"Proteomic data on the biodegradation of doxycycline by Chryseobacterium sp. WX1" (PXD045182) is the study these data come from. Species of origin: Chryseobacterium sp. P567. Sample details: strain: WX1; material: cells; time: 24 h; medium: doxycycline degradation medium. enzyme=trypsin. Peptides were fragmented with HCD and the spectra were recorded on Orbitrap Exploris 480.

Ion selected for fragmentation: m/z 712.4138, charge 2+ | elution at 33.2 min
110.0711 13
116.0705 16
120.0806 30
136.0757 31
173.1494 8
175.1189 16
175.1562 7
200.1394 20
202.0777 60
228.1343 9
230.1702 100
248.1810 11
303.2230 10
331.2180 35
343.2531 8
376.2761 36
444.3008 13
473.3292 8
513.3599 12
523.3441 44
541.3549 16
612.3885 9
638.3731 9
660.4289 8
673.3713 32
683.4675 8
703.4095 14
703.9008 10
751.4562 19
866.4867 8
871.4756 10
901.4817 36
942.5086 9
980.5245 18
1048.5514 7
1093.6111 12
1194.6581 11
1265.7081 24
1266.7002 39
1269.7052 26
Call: [TMT6plex]-TINN[Deamidated]VEFK[TMT6plex] (45%); alternatively [TMT6plex]-TINVN[Deamidated]EFK[TMT6plex] (20%)
Two adjacent residues could be the other way round.
Neutral mass: 1422.813 Da
Peaks accounted for, taking the likeliest candidate:
cleaved tag: 230.1702
y2: 523.3441
y1: 376.2761
b6: 901.4817
b1: 331.2180
b4: 673.3713
immonium F: 120.0806
y4: 751.4562
y6: 980.5245
parent-H2O 2+: 703.4095
b2: 444.3008
y7: 1093.6111
parent-NH3 2+: 703.9008
a1: 303.2230
y5: 866.4867
b7: 1048.5514